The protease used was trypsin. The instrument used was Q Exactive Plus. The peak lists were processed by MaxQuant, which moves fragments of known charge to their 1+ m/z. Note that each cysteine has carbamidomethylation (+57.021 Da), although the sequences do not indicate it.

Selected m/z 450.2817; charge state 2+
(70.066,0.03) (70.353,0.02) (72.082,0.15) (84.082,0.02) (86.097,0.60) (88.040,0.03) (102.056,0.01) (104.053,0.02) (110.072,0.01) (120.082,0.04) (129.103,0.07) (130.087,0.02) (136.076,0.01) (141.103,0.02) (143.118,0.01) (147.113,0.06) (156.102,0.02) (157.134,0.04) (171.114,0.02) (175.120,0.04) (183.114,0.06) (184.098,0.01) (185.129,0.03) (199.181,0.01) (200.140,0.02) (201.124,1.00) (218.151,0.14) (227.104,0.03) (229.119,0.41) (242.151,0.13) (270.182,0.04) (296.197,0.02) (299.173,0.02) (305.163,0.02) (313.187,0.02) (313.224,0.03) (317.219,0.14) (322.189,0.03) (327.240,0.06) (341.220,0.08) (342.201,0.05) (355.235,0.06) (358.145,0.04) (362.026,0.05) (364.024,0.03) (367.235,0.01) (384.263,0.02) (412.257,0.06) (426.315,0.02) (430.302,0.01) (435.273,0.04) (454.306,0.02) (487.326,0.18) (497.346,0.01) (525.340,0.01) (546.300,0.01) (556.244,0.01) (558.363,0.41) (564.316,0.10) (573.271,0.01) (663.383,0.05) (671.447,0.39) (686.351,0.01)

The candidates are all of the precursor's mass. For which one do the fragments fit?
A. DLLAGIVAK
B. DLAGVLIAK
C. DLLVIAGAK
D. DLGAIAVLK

A, which is DLLAGIVAK. b and y ions matched in the spectrum: 9 for A, 4 for B, 6 for C and 4 for D.

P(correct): 99%
Marked peaks:
72.08 → immonium V
84.08 → immonium K-NH3
86.10 → immonium L/I
88.04 → a1
129.10 → y1-H2O
130.09 → y1-NH3
143.12 → GI-CO internal
147.11 → y1
157.13 → LA-CO internal
171.11 → GI internal
185.13 → LA internal
200.14 → y2-H2O
201.12 → a2
218.15 → y2
229.12 → b2
242.15 → LAG internal
270.18 → GIV internal
317.22 → y3
341.22 → AGIV internal
342.20 → b3
355.24 → LLAG internal
430.30 → y4
487.33 → y5
558.36 → y6
671.45 → y7